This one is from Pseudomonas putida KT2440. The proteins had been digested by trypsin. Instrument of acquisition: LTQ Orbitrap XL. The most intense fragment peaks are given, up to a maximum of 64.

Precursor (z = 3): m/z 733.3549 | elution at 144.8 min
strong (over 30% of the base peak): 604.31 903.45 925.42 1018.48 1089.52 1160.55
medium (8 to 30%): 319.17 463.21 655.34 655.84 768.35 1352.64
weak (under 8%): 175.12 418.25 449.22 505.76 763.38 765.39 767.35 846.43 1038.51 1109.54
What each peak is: 175.12: y1, 319.17: y3, 418.25: y4, 449.22: b4-H2O, 463.21: b8++, 604.31: y6, 765.39: b7, 846.43: y8, 903.45: y9, 925.42: b8, 1018.48: y10, 1038.51: b9, 1089.52: y11, 1109.54: b10, 1160.55: y12, 1352.64: b13
Candidates:
1. IEHSLANC[Carbamidomethyl]LAADGIEGEVSGR	confident, 99%
Modifications: carbamidomethylation on C8 | Molecular formula: C90H148N28O34S | Calculated mass: 2197.0433 Da | Explained intensity: 87% | Protein match: guanosine-3',5'-bis(diphosphate) 3'-diphosphatase (spoT, Q88C81) | Position in protein: 216-236